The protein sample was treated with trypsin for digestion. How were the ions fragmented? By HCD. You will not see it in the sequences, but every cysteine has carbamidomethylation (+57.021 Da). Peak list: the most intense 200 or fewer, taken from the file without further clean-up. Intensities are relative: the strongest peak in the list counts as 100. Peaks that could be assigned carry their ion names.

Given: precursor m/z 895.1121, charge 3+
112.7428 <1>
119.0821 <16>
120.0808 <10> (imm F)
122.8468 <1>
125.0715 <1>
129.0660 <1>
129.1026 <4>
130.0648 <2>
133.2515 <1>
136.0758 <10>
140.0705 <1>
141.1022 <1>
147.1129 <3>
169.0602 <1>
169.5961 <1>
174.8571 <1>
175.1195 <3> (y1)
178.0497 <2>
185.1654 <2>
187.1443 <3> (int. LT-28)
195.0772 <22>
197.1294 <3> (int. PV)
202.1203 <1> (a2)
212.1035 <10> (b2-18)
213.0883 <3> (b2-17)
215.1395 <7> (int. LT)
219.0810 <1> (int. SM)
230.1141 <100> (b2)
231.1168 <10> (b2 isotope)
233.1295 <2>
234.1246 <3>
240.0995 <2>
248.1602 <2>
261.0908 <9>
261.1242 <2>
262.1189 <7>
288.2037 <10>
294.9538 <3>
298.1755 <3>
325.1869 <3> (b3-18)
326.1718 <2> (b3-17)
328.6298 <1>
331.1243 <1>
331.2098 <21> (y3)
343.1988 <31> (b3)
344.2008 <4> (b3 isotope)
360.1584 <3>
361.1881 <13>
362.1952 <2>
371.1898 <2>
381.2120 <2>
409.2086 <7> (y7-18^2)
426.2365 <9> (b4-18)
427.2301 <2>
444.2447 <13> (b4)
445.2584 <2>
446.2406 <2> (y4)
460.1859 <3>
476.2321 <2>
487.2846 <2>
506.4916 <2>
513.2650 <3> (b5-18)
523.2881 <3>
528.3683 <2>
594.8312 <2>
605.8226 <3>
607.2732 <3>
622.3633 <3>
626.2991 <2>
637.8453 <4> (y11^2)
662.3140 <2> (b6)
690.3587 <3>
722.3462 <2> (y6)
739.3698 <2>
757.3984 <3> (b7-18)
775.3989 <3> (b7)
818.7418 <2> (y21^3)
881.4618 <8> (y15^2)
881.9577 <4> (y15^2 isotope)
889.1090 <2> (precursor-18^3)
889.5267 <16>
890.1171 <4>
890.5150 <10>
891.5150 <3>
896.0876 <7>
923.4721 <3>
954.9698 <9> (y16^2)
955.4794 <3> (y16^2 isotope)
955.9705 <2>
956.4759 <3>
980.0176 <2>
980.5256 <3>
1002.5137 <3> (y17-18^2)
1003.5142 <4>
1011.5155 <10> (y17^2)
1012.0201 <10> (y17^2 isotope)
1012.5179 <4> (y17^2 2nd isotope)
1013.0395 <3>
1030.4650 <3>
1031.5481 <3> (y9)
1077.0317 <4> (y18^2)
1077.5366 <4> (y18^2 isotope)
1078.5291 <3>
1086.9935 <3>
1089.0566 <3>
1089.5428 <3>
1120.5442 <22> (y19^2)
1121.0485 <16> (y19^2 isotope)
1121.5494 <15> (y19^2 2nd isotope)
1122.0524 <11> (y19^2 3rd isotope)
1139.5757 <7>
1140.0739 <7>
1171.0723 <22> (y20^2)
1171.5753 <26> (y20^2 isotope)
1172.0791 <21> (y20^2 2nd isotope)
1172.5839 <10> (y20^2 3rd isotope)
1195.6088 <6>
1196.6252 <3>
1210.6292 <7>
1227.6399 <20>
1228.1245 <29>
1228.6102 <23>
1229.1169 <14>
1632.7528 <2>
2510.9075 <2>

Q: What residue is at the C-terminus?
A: Arginine, written R.

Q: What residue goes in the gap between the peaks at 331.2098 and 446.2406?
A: That is a gap of 115.0308, so it matches aspartate (D) (residue mass 115.0269).

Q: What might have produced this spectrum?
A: TQLTSMLM(ox)MNLESRPVIFEDVGR (good) or TQLTSMLMM(ox)NLESRPVIFEDVGR (speculative)
The doubt is over which residue is modified.